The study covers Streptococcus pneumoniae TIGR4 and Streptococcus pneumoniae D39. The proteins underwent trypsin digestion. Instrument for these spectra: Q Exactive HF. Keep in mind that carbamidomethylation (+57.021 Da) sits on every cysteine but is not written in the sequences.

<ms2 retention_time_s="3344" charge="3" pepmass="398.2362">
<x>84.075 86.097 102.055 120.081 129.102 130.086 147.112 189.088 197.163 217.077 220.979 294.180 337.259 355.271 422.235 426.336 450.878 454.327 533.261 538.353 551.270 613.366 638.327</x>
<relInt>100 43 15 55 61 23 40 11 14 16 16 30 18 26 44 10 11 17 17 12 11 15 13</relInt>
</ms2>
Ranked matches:
* KLIVTSEGAFK, 0.90
Theoretical neutral mass: 1191.6863 Da | Mass error: +0.4 ppm | Matched intensity: 64% | Protein: Manganese ABC transporter substrate-binding lipoprotein PsaA (psaA, P0A4G2) | Position in protein: 199-209 | Organism: Streptococcus pneumoniae | Neutral mass: 1191.687 Da
Peak identities: 129.102 -> y1-H2O | 120.081 -> immonium F | 422.235 -> y4 | 86.097 -> immonium L/I | 147.112 -> y1 | 294.180 -> y2 | 355.271 -> b3 | 130.086 -> y1-NH3 | 337.259 -> b3-H2O | 533.261 -> y5-H2O | 102.055 -> immonium E | 538.353 -> b5-NH3 | 189.088 -> int TS